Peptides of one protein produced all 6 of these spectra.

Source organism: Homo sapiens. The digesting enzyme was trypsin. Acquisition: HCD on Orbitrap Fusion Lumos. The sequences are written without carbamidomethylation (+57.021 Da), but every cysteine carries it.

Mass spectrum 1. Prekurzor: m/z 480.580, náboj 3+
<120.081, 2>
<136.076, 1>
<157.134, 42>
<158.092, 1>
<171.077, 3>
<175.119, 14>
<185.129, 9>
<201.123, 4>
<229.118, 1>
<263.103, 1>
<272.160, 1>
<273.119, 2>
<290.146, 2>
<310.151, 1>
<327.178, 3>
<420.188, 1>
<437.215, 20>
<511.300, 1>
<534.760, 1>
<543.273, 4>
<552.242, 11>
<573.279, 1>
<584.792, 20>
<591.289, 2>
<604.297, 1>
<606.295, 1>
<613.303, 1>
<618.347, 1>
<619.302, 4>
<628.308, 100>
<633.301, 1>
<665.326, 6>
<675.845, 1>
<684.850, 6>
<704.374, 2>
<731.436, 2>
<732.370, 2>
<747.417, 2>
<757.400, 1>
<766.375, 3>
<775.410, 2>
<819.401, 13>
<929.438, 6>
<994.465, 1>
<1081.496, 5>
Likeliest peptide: AIST(-h2o)RYTLDFDR
Assignment confidence: good, 90%
Fragment annotation: y10++ at 628.31, a2 at 157.13, y3 at 437.22, y9++ at 584.79, y1 at 175.12, y4 at 552.24, b2 at 185.13, y11++ at 684.85, y7 at 929.44, y5 at 665.33, y10-H2O++ at 619.30, y8++ at 543.27, int. IS at 201.12, int. ST(-h2o)R at 327.18, y6 at 766.38, int. ST(-h2o) at 171.08, b7 at 775.41, y2-NH3 at 273.12, a7 at 747.42, imm. F at 120.08, y2 at 290.15, int. LD at 229.12, y1-NH3 at 158.09, b7-H2O at 757.40, b5 at 511.30, imm. Y at 136.08, y8-NH3++ at 534.76, y11-H2O++ at 675.85, b3 at 272.16, y3-NH3 at 420.19, int. DF at 263.10

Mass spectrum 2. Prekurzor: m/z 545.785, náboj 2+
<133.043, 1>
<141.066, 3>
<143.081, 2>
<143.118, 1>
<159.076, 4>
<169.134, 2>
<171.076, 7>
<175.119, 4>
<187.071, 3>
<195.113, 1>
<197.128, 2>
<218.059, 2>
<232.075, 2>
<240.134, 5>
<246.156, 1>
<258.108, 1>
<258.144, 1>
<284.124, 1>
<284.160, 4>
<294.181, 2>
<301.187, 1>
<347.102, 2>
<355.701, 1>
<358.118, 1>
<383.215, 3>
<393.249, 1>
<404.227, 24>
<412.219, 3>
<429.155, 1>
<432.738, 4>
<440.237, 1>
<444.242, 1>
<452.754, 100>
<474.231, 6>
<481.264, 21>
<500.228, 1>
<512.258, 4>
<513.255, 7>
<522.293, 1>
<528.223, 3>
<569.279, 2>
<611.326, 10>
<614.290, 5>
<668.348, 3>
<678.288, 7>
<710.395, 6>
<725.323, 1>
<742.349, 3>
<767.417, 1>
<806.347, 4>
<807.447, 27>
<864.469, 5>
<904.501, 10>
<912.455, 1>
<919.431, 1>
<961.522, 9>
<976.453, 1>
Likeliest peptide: GEPPVVEHAR
Assignment confidence: firm, 98%
Fragment annotation: y8++ at 452.75, y7 at 807.45, y7++ at 404.23, y5 at 611.33, y8 at 904.50, y6 at 710.40, y4 at 512.26, a2 at 159.08, y1 at 175.12, b2 at 187.07, y3 at 383.22, int. PV-CO at 169.13, int. PPV at 294.18, int. PV at 197.13, int. PPVV at 393.25, int. PPVVE at 522.29, y6++ at 355.70, b3 at 284.12, int. PP at 195.11, y2 at 246.16, y8-NH3++ at 444.24

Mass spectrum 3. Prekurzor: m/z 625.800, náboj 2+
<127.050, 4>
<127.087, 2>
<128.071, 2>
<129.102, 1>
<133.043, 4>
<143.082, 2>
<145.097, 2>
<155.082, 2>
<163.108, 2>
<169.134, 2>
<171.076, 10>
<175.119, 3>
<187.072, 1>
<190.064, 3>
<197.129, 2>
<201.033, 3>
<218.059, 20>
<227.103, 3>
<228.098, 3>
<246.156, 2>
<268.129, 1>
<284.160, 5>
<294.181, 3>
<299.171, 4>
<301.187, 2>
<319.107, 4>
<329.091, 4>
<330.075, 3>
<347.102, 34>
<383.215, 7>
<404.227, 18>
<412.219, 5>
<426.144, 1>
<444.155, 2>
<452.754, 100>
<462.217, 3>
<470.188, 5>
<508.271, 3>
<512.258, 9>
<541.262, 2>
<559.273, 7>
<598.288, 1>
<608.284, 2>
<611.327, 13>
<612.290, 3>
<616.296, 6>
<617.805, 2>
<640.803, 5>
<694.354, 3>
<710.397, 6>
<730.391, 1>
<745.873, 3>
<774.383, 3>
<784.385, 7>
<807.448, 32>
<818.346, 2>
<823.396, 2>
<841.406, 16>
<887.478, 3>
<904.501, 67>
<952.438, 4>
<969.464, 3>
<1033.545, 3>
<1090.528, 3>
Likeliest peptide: CGEPPVVEHAR
Assignment confidence: firm, 99%
Fragment annotation: y8++ at 452.75, y8 at 904.50, b3 at 347.10, y7 at 807.45, b2 at 218.06, y7++ at 404.23, y5 at 611.33, y4 at 512.26, y3 at 383.22, y6 at 710.40, b3-H2O at 329.09, a3 at 319.11, a1 at 133.04, y1 at 175.12, y9-H2O++ at 508.27, y9 at 1033.55, int. PPV at 294.18, y8-NH3 at 887.48, int. EP at 227.10, a2 at 190.06, b4 at 444.16, int. PV-CO at 169.13, y2 at 246.16, int. PV at 197.13, b4-H2O at 426.14, int. GE at 187.07

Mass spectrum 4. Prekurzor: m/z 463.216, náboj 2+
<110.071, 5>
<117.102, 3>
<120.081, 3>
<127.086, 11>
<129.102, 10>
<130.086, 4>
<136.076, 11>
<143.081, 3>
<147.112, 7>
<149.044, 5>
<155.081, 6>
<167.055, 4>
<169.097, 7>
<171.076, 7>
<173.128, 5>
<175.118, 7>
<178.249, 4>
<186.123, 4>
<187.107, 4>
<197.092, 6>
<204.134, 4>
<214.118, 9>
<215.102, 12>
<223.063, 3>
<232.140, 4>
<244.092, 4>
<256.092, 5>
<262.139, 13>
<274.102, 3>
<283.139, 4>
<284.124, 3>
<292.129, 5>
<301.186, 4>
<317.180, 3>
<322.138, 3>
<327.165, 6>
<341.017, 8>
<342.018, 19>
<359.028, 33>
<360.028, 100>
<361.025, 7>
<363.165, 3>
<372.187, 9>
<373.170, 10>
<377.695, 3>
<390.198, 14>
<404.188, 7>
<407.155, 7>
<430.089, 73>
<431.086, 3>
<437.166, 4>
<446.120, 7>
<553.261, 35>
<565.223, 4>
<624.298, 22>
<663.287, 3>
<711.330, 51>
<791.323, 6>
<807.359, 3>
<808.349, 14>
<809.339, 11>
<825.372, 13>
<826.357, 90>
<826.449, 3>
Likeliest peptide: VN(deam)SAYQDK
Assignment confidence: good, 95%
Fragment annotation: y7 at 826.36, y6 at 711.33, y4 at 553.26, y5 at 624.30, y7-H2O at 808.35, y3 at 390.20, y2 at 262.14, b2 at 215.10, imm. Y at 136.08, b4 at 373.17, y1-H2O at 129.10, y3-H2O at 372.19, int. YQD at 407.16, y1 at 147.11, b2-H2O at 197.09, int. YQ at 292.13, int. N(deam)SA-H2O at 256.09, a2 at 187.11, int. QD at 244.09, y1-NH3 at 130.09, int. N(deam)SAY at 437.17, int. N(deam)SA at 274.10, b3-H2O at 284.12, int. SAY at 322.14, int. AYQ at 363.17

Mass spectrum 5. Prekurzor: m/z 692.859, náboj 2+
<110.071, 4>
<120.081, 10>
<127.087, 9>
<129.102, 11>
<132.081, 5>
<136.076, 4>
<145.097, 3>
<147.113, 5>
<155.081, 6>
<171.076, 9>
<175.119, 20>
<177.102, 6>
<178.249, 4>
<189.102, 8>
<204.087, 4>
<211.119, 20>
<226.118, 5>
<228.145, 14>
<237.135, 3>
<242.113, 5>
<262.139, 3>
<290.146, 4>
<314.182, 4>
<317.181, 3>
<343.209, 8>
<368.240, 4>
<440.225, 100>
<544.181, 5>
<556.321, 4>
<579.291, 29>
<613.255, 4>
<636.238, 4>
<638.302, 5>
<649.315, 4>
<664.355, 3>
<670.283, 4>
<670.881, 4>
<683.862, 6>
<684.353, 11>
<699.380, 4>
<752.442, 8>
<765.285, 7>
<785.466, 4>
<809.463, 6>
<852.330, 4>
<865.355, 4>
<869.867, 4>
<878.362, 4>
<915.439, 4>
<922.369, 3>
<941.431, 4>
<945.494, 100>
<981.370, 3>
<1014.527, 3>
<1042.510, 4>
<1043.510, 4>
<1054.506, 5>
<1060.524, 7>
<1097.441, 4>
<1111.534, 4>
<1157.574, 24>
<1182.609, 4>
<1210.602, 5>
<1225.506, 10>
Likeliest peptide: ARPN(deam)CGGNLLGVR
Assignment confidence: firm, 99%
Fragment annotation: b4 at 440.23, y9 at 945.49, y11++ at 579.29, y11 at 1157.57, y1 at 175.12, b2-NH3 at 211.12, b2 at 228.15, prec-NH3++ at 684.35, y10 at 1060.52, b12 at 1210.60, b10 at 1054.51, b11 at 1111.53, a12 at 1182.61, y3-NH3 at 314.18, y8 at 785.47, b9 at 941.43

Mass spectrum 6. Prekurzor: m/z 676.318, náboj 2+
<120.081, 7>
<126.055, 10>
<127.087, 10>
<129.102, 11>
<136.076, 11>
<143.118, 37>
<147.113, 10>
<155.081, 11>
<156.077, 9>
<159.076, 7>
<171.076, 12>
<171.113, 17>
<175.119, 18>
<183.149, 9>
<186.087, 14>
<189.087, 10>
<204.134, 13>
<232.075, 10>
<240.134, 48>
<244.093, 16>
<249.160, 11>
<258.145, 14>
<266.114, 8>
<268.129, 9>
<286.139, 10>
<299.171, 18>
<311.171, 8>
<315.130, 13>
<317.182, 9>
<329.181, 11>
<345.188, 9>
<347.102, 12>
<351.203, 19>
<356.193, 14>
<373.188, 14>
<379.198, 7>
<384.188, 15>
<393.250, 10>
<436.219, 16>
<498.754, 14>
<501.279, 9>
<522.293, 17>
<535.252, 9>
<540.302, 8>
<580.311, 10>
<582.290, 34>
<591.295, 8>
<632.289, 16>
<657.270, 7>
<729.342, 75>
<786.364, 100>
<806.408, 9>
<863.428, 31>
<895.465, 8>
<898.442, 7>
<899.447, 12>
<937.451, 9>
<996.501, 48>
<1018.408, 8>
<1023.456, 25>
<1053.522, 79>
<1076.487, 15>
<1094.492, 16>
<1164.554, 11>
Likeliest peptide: GTVACGEPPVVEH
Assignment confidence: firm, 99%
Fragment annotation: b3-H2O at 240.13, y8 at 863.43, y9 at 1023.46, int. PPVVE at 522.29, y10 at 1094.49, y10-H2O at 1076.49, y3 at 384.19, b3 at 258.15, int. CGE at 347.10, b4 at 329.18, int. PPVV at 393.25, y5 at 580.31, y7 at 806.41, y1 at 156.08, b4-H2O at 311.17, b7-H2O at 657.27, b2 at 159.08

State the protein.
Aggrecan core protein (ACAN, P16112).